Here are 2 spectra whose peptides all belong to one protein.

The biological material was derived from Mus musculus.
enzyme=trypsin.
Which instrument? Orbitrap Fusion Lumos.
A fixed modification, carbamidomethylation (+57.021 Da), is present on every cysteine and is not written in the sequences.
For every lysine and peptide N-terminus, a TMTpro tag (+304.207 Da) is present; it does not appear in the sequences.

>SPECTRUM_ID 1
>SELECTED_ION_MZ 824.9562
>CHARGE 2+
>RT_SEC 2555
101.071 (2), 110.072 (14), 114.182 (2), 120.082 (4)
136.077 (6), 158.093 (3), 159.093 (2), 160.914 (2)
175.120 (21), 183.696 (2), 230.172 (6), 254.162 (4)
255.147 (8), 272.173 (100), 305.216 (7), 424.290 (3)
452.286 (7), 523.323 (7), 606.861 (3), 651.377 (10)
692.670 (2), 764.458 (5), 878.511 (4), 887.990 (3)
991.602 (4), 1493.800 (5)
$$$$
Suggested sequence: FAQLNLAAEDPR 99%
Fragment annotation:
101.071,imm. Q
120.082,imm. F
158.093,y1-NH3
175.120,y1
254.162,y2-H2O
255.147,y2-NH3
272.173,y2
305.216,whole tag
424.290,a1
452.286,b1
523.323,b2
651.377,b3
878.511,b5
991.602,b6

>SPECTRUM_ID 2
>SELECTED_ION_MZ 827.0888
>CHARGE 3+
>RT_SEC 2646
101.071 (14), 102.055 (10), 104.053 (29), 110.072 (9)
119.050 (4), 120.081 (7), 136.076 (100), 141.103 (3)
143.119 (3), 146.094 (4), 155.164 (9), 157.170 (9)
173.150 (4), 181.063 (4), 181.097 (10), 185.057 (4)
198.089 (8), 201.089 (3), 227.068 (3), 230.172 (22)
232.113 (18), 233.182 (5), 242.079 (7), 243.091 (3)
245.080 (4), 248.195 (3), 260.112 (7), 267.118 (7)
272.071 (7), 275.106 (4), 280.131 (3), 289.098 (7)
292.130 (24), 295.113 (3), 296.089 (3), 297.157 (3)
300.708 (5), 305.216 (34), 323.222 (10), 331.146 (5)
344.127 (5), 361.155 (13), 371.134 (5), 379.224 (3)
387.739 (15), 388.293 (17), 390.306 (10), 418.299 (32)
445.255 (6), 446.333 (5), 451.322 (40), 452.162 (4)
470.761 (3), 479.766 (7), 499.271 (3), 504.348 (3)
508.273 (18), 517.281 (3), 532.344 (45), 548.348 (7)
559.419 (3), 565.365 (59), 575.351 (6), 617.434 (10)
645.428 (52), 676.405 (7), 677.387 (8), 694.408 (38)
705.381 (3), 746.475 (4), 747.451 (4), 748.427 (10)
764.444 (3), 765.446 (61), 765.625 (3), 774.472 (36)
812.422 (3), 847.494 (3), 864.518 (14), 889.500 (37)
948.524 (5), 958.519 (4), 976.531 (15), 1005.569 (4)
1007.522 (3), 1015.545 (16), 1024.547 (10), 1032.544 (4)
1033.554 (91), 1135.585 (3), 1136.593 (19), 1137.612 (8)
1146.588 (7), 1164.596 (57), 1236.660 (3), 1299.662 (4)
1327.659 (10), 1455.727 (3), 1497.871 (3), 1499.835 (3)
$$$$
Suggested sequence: LNLEDSGMYQCVAENK 99%
Fragment annotation:
101.071,imm. Q
102.055,imm. E
104.053,imm. M
136.076,imm. Y
201.089,internal AE
227.068,internal ED-H2O
245.080,internal ED
267.118,internal MY-CO
289.098,internal QC
292.130,internal YQ
295.113,internal MY
305.216,whole tag
331.146,internal CVA
390.306,a1
418.299,b1
451.322,y1
452.162,internal YQC
504.348,a2
532.344,b2
565.365,y2
617.434,a3
645.428,b3
676.405,y3-H2O
677.387,y3-NH3
694.408,y3
746.475,a4
748.427,y4-NH3
765.446,y4
774.472,b4
847.494,y5-NH3
864.518,y5
889.500,b5
958.519,b6-H2O
976.531,b6
1007.522,y6-NH3
1015.545,b7-H2O
1024.547,y6
1033.554,b7
1135.585,y7-NH3
1136.593,a8
1146.588,b8-H2O
1164.596,b8
1299.662,a9
1327.659,b9
1455.727,b10

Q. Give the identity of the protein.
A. Contactin-2 (Cntn2, Q61330).

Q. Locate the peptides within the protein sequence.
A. FAQLNLAAEDPR (226-237), LNLEDSGMYQCVAENK (387-402).

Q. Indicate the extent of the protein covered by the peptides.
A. Sequence coverage is 3% (28 of 1040 residues).